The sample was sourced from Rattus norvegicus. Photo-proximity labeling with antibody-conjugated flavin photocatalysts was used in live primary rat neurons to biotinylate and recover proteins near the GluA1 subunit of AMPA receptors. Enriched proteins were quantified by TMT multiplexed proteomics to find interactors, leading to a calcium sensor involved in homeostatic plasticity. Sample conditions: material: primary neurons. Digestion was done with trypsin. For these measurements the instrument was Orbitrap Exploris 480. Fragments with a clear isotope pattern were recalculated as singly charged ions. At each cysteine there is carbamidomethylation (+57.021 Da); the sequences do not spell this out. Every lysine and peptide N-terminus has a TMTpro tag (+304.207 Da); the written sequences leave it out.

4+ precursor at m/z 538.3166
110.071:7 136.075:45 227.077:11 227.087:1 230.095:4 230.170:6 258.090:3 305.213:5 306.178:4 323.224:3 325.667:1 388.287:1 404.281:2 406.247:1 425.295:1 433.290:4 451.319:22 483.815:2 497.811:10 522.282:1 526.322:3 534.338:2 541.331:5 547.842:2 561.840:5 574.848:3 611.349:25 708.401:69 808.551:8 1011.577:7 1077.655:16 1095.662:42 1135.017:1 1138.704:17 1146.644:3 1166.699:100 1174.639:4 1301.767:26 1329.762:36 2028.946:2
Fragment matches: 451.32 -> y1 +K, 611.35 -> y2 +C, 306.18 -> y2(2+), 708.40 -> y3 +P, 808.55 -> b2 +AK, 433.29 -> b3(2+) +G, 497.81 -> b4(2+) +E, 1095.66 -> b5 +T, 1166.70 -> b6 +A, 1329.76 -> b7 +Y, 1077.66 -> b5-H2O, 574.85 -> b6-H2O(2+), 1138.70 -> a6, 1301.77 -> a7, 230.10 -> int. PC-CO, 258.09 -> int. PC, 136.08 -> Imm-Y, 305.21 -> intact tag
Best hit: AKGETAYLPCK
Conf.: near certain, 99%
Theoretical neutral mass: 2149.2387 Da; Precursor error: -0.7 ppm; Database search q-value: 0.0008; Protein match: Coxsackievirus and adenovirus receptor homolog (Cxadr, Q9R066); Protein positions: 32-42